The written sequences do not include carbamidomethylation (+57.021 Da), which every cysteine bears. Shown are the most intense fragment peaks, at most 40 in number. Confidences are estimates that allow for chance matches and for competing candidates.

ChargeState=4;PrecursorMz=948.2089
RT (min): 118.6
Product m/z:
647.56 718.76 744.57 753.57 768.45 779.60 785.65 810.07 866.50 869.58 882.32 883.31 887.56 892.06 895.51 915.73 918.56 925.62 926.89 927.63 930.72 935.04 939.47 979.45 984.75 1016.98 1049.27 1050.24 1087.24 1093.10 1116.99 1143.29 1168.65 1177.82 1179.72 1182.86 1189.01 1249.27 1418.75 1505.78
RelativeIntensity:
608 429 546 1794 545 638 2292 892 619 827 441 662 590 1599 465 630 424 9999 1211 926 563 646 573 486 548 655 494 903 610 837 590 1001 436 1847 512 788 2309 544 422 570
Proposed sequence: LLSEAEVLDHSKNPCEDSFLPDTEGHTYVAFIR (confidence 0.99)
Formula: C167H253N43O56S
Calculated mass: 3788.7992 Da
Share of listed intensity explained: 44%
Bond coverage: 13 of 32
Source protein: Protein O-linked-mannose beta-1,2-N-acetylglucosaminyltransferase 1 (POMGNT1, Q8WZA1)
Neutral mass: 3788.806 Da
Order not shown by the fragments: S3-A5, L8-N13, P14-C15, S18-F19, P21-D22, T23-H26, Y28-R33
Assigned peaks: y(11)²⁺ 647.56; y(13)²⁺ 753.57; y(6) 768.45; y(20)³⁺ 785.65; y(14)²⁺ 810.07; y(7) 869.58; y(16)²⁺ 926.89; y(17)²⁺ 984.75; y(26)³⁺ 1016.98; y(18)²⁺ 1049.27; y(27)³⁺ 1050.24; y(28)³⁺ 1093.10; b(20)²⁺ 1143.29; y(20)²⁺ 1177.82; y(31)³⁺ 1189.01; b(22)²⁺ 1249.27; b(13)-H2O 1418.75; y(13) 1505.78

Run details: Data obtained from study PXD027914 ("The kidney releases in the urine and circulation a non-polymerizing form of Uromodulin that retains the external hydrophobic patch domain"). The biological material was derived from Homo sapiens. Sample conditions: method: Orbitrap Fusion Lumos, trypsin digest, CID. The protein sample was treated with trypsin for digestion. The fragments were produced by CID. Fragment tolerance: 0.5 m/z.